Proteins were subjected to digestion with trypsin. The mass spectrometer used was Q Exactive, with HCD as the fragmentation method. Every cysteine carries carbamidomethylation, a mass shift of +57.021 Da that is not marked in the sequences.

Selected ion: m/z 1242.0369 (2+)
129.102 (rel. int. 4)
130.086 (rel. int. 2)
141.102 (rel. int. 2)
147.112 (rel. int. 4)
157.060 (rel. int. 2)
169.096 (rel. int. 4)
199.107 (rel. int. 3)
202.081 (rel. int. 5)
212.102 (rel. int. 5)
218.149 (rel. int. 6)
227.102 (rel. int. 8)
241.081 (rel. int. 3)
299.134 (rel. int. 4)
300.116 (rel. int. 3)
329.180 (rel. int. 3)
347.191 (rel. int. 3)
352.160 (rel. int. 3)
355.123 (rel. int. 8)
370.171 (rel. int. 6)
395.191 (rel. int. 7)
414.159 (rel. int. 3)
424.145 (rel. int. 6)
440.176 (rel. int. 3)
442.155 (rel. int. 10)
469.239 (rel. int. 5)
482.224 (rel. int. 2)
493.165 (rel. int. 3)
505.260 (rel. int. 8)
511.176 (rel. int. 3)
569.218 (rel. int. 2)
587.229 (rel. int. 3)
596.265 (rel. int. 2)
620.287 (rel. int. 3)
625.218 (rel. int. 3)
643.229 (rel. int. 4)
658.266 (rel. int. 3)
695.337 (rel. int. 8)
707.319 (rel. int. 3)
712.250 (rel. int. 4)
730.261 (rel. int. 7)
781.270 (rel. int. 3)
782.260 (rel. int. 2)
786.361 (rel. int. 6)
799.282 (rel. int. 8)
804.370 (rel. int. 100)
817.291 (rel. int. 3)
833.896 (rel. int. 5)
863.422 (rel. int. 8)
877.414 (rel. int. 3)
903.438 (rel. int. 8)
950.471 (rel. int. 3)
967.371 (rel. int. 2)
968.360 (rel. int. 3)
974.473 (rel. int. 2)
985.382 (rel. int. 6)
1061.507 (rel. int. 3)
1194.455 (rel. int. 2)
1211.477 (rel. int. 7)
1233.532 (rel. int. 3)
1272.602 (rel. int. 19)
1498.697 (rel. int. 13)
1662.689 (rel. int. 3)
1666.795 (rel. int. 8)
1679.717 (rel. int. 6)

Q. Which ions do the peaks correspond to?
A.
147.112 → y1 +K
218.149 → y2 +A
347.191 → y3 +E
505.260 → y5 +GT
620.287 → y6 +D
707.319 → y7 +S
804.370 → y8 +P
903.438 → y9 +V
974.473 → y10 +A
1061.507 → y11 +S
1272.602 → y13 +PN
1498.697 → y15 +PE
1666.795 → y17 +PA
833.896 → y17(2+)
877.414 → y18(2+) +S
241.081 → b2 +[Gln->pyro-Glu]-QE
355.123 → b3 +N
442.155 → b4 +S
643.229 → b6 +SN
730.261 → b7 +S
817.291 → b8 +S
985.382 → b10 +PA
1211.477 → b12 +PE
1679.717 → b17
129.102 → y1-18
130.086 → y1-17
329.180 → y3-18
786.361 → y8-18
424.145 → b4-18
511.176 → b5-18
625.218 → b6-18
712.250 → b7-18
799.282 → b8-18
967.371 → b10-18
968.360 → b10-17
1194.455 → b12-17
1662.689 → b17-17
414.159 → a4
1233.532 → precursor-17(2+)
141.102 → internal PA-28
169.096 → internal PA
199.107 → internal PE-28
202.081 → internal NS
212.102 → internal PN
227.102 → internal PE
299.134 → internal PNS
300.116 → internal PSD
370.171 → internal PNSA
395.191 → internal PAPE
469.239 → internal PNSAV
587.229 → internal PSDGTE
596.265 → internal PEPNSA

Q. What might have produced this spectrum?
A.
1. [Gln->pyro-Glu]-QENSSNSSPAPEPNSAVPSDGTEAK: very high, 99%

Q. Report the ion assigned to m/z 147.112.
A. Ion: y1. m/z: 147.112. Corresponds to the last residue (K), charge 1+.

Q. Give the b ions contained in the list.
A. b2, b3, b4, b6, b7, b8, b10, b12 and b17.

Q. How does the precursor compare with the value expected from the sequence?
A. The theoretical m/z is 1242.0439, which gives an error of -5.6 ppm.

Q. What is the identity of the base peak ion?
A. The ion observed at m/z 804.370 is y8. It represents the last 8 residues (PSDGTEAK), charge 1+.